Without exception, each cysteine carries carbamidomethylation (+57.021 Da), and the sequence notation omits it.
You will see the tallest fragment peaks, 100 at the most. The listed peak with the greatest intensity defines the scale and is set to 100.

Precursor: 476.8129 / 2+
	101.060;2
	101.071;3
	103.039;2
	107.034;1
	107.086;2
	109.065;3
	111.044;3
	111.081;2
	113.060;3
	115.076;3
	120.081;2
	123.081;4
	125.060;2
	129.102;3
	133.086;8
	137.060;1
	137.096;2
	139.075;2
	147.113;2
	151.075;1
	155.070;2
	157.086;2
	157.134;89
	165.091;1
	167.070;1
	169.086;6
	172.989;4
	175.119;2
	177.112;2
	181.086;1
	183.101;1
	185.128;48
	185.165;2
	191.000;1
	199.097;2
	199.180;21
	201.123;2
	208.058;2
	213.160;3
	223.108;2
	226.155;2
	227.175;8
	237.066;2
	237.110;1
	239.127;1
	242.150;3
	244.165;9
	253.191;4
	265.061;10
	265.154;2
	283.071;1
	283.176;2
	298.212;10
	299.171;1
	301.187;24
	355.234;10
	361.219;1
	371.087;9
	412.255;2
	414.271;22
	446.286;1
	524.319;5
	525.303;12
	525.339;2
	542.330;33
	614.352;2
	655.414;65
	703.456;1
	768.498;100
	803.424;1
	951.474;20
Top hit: ALLIQIGPK [very strong, 99%]
PTMs: none
Matched intensity: 77%
Cleavages seen: 7 of 8
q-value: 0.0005
Source protein: DNA mismatch repair protein Msh2 (MSH2, P43246)
Order not shown by the fragments: A1-L2
Fragment ions:
mz,ion
147.11,y1
244.17,y2
301.19,y3
414.27,y4
542.33,y5
655.41,y6
768.50,y7
185.13,b2
298.21,b3
129.10,y1-H2O
226.16,y2-H2O
283.18,y3-H2O
525.30,y5-NH3
157.13,a2
199.18,int. LL-CO
227.18,int. LL
242.15,int. IQ
299.17,int. QIG
355.23,int. LIQ
412.26,int. IQIG
101.07,imm. Q

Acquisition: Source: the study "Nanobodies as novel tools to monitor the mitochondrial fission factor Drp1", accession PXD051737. Species: Homo sapiens. Conditions of this sample: strain: U2OS; material: cell lysate pull-down (bound fraction); extract: nanotrap immunoprecipitation. Protease used: trypsin. Measured on Q Exactive HF. Fragment peaks have been charge-reduced to 1+ wherever their charge could be determined.